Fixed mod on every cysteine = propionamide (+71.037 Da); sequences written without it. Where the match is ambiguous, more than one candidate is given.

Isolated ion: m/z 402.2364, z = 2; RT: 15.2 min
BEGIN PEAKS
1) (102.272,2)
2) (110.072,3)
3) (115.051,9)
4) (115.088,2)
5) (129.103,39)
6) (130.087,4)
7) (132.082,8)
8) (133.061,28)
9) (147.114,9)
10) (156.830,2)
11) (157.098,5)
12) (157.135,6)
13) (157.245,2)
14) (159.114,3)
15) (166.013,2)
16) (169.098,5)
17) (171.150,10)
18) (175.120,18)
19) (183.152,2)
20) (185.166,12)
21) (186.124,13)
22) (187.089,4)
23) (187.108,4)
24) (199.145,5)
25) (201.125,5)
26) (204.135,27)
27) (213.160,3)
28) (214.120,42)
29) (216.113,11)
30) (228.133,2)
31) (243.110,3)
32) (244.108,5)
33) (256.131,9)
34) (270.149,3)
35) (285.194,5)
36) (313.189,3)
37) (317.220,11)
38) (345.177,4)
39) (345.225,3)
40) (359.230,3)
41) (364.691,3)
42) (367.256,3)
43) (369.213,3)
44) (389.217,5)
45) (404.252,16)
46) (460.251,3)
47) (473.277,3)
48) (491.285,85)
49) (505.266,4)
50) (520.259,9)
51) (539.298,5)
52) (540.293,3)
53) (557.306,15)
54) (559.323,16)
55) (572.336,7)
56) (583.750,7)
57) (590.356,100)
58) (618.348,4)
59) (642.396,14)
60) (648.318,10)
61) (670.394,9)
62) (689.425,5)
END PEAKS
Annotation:
147.114	y1
204.135	y2
317.220	y3
404.252	y4
491.285	y5
590.356	y6
689.425	y7
115.051	b2
214.120	b3
313.189	b4
129.103	y1-H2O
130.087	y1-NH3
187.108	y2-NH3
473.277	y5-H2O
186.124	a3
285.194	a4
157.098	internal-GV
171.150	internal-VV-CO
199.145	internal-VV
201.125	internal-SL
345.177	internal-SSLG
Assignment: GGVVSSLGK
Est. probability: 99%
Could also be: none
Mods: none; Calculated monoisotopic mass: 802.4549 Da; Precursor error: +4.2 ppm; Cleavages seen: 7 of 8; Stretches of unproven order: none

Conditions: The sample under study is from Desulfofundulus sp. TPOSR. Enzyme: trypsin. Acquisition details: instrument Orbitrap Exploris 480, fragmentation HCD.